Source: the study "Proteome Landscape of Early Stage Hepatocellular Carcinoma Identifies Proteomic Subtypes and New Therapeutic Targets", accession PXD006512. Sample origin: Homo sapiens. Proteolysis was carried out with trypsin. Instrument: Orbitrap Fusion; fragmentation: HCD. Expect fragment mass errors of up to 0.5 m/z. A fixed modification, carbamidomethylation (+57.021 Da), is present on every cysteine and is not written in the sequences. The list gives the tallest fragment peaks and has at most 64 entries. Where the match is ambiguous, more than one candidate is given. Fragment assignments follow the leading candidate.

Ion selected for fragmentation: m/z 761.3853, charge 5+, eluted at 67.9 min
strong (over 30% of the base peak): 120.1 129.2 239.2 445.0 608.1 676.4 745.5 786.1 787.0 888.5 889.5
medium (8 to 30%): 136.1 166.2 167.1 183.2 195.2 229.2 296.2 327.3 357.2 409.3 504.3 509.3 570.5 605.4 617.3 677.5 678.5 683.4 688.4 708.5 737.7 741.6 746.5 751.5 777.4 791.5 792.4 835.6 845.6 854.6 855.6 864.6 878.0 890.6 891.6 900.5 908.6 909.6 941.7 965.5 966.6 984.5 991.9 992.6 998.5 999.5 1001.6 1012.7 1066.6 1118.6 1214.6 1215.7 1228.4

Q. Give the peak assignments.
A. 888.5 (y8) | 786.1 (y15^2) | 889.5 (y8 isotope) | 239.2 (b2) | 676.4 (y6) | 608.1 (y11^2 or y17^3) | 445.0 (y8^2) | 120.1 (imm. F) | 791.5 (y7) | 1214.6 (y11) | 1215.7 (y11 isotope) | 677.5 (y6 isotope) | 854.6 (b8 or y16^2) | 296.2 (b3) | 792.4 (y7 isotope) | 409.3 (b4) | 605.4 (y5) | 1001.6 (b9) | 1228.4 (y23^2) | 984.5 (b9-NH3) | 504.3 (y4)

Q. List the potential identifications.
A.
1. THGLLGQFFHPIGFEVSDIHPGSDPTKPDATMVVR - near certain, 99%

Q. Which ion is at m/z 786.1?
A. The peak at m/z 786.1 is y15^2: the last 15 residues (PGSDPTKPDATMVVR), charge 2+.

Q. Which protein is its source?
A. Inter-alpha-trypsin inhibitor heavy chain H1 (ITIH1, P19827), residues 827 to 861.

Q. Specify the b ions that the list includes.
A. b2, b3, b4 and b9.